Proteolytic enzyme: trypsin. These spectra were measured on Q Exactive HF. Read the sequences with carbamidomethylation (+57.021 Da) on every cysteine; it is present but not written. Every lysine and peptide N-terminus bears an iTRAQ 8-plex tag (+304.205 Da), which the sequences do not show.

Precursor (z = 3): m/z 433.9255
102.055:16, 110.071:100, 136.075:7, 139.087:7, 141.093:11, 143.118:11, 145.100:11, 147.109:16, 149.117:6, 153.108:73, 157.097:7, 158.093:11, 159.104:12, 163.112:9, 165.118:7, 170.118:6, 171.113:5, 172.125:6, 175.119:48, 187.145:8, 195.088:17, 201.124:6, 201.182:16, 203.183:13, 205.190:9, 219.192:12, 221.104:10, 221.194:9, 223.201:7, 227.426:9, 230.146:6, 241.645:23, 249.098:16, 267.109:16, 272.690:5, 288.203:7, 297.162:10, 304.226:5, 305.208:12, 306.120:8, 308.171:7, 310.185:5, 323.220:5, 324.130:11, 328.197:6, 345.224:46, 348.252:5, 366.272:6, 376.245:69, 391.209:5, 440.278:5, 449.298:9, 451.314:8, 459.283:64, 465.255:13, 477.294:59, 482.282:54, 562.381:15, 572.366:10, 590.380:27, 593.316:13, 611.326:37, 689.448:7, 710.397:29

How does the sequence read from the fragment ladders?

A neutral mass of 1298.755 Da follows from the precursor at m/z 433.9255 with charge 3+.

Starting from water plus a proton (19.018), the y series reads from the C-terminus:
y1 175.119: +156.101 = R
y2 288.203: +113.084 = L/I
y3 345.224: +57.021 = G
y4 482.282: +137.058 = H
y5 611.326: +129.044 = E
y6 710.397: +99.071 = V
What remains between the final y ion and the whole peptide (MH+)? 589.36 = a gap that may be E + R, or V + W, after taking off the terminal +304.21 (this step gives no order)

b ions, from the N-terminus, starting at a proton (1.007):
b1 376.245: +375.238 = A with the terminal +304.21
b2 477.294: +101.049 = T
b3 590.380: +113.086 = L/I
b4 689.448: +99.068 = V

The peptide in the match is ATLVEHGIR, at 1298.761 Da by calculation. Note that the steps do not separate L from I.

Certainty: very strong, 99%
Fragment assignments: 102.06 [imm(E)]; 110.07 [imm(H)]; 143.12 [internal GI-CO]; 158.09 [y1-NH3]; 171.11 [internal GI]; 175.12 [y1]; 195.09 [internal HG]; 241.65 [y4(2+)]; 249.10 [internal EH-H2O]; 267.11 [internal EH]; 288.20 [y2]; 297.16 [y5-H2O(2+)]; 306.12 [internal EHG-H2O]; 308.17 [internal HGI]; 324.13 [internal EHG]; 328.20 [y3-NH3]; 345.22 [y3]; 348.25 [a1]; 376.25 [b1]; 449.30 [a2]; 459.28 [b2-H2O]; 465.26 [y4-NH3]; 477.29 [b2]; 482.28 [y4]; 562.38 [a3]; 572.37 [b3-H2O]; 590.38 [b3]; 593.32 [y5-H2O]; 611.33 [y5]; 689.45 [b4]; 710.40 [y6]